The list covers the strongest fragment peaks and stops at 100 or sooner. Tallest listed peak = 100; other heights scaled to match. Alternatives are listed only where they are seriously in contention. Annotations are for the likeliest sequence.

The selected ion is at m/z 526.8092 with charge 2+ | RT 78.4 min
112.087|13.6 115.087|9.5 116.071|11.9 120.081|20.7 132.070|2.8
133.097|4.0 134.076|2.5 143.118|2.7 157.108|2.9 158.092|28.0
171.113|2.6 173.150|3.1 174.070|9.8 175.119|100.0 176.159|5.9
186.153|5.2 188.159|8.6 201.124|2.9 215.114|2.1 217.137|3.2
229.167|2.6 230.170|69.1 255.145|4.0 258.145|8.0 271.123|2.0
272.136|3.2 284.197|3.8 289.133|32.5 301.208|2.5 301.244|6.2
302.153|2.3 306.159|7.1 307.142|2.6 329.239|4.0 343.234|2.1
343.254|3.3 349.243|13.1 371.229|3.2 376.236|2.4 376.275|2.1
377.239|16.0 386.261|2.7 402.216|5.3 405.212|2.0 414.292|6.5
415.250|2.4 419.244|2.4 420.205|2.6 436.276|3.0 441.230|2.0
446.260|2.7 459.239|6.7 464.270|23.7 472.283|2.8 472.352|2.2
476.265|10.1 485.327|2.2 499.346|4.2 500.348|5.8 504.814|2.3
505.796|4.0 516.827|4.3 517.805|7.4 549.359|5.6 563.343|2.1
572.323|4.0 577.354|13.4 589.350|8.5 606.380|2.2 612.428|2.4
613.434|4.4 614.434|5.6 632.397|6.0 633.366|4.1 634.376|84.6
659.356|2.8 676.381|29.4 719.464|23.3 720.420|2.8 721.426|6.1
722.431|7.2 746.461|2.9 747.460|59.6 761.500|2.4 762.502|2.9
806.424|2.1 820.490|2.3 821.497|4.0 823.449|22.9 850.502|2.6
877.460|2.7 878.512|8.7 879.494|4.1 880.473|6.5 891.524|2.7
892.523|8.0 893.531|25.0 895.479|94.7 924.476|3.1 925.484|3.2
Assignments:
175.119,y1+
306.159,y2+
419.244,y3+
476.265,y4+
589.350,y5+
676.381,y6+
377.239,b1+
464.270,b2+
577.354,b3+
634.376,b4+
747.460,b5+
157.108,y1-H2O+
158.092,y1-NH3+
289.133,y2-NH3+
402.216,y3-NH3+
459.239,y4-NH3+
572.323,y5-NH3+
659.356,y6-NH3+
446.260,b2-H2O+
349.243,a1+
436.276,a2+
549.359,a3+
606.380,a4+
719.464,a5+
517.805,precursor-H2O++
143.118,internal LG-CO
171.113,internal LG
201.124,internal SL
258.145,internal SLG
284.197,internal LGL
302.153,internal GLM
371.229,internal SLGL
112.087,R-NH3 immonium
120.081,F immonium
230.170,intact tag
Sequence: (+229.16)-FSLGLMR
Probability: 0.99
Not ruled out: n/a
Calculated mass: 1051.6051 Da
Precursor error: -1.2 ppm
Bonds covered: 6 of 6
Taxon: Synechococcus elongatus
Precursor neutral mass: 1051.604 Da
Residues the ladder does not order: none

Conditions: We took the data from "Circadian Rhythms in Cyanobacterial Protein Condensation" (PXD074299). Species: Synechococcus elongatus PCC 7942 = FACHB-805. Recorded for this sample: strain: PCC 7942; time: dusk; extract: soluble supernatant fraction. The proteins were cleaved with trypsin. Instrument used: Orbitrap Fusion Lumos. Fragmentation used: HCD.